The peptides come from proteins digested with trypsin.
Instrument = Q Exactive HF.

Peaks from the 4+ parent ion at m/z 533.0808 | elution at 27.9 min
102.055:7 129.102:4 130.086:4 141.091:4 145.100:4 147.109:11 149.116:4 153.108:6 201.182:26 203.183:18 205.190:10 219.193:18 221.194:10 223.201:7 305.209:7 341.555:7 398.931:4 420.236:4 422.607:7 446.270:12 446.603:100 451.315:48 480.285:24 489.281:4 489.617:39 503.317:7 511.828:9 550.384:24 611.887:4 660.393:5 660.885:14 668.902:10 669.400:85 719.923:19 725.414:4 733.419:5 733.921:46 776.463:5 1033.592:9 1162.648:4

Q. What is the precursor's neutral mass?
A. The expression (m/z − 1.00728) × 4 evaluates to 2128.294 Da.

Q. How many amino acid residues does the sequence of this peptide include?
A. Its length is 10 residues.

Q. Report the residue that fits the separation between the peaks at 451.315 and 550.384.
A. The two peaks differ by 99.069; this matches valine (V), residue mass 99.068.

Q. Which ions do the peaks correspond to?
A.
| m/z | ion |
|---|---|
| 451.315 | y1 +K(+304.21) |
| 550.384 | y2 +V |
| 511.828 | b3++ +(+304.21)-RK(+304.21)E |
| 341.555 | b3+++ |
| 611.887 | b5++ +VT |
| 669.400 | b6++ +D |
| 446.603 | b6+++ |
| 733.921 | b7++ +E |
| 489.617 | b7+++ |
| 503.317 | b3-NH3++ |
| 660.393 | b6-H2O++ |
| 660.885 | b6-NH3++ |
| 725.414 | b7-NH3++ |
| 102.055 | Imm-E |
| 305.209 | tag ion |

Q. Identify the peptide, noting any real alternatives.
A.
1. (+304.21)-RK(+304.21)EVTDEIVK(+304.21)	0.99